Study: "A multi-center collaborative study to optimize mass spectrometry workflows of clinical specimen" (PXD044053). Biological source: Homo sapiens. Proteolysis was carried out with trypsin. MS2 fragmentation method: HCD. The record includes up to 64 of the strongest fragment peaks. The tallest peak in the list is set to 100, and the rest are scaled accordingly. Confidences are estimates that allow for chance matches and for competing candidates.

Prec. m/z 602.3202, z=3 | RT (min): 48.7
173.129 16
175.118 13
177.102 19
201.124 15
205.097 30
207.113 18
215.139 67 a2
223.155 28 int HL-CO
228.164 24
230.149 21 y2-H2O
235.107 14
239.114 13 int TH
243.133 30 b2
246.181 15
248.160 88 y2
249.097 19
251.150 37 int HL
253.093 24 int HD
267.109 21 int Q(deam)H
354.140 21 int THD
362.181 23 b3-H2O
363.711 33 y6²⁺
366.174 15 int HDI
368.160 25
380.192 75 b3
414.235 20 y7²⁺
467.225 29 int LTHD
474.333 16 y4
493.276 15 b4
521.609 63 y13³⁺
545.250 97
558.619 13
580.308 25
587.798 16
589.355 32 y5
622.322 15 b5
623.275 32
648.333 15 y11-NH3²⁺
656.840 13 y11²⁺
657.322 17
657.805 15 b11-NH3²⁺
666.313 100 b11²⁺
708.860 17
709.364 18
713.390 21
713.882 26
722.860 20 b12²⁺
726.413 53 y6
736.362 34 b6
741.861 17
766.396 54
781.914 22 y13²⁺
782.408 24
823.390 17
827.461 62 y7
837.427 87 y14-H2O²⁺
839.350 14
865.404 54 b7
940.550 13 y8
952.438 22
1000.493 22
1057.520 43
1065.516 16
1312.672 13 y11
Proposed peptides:
#1 LQ(deam)HLENELTHDIITK, 0.98
Modifications: deamidation on Q2
Formula: C79H129N21O27
Calculated monoisotopic mass: 1803.9367 Da
Intensity explained: 62%
Bonds covered: 12 of 14
Protein match: Alpha-1-antitrypsin (SERPINA1, P01009)
Protein positions: 284-298
Precursor neutral mass: 1803.939 Da
Stretches of unproven order: L1-Q2, T14-K15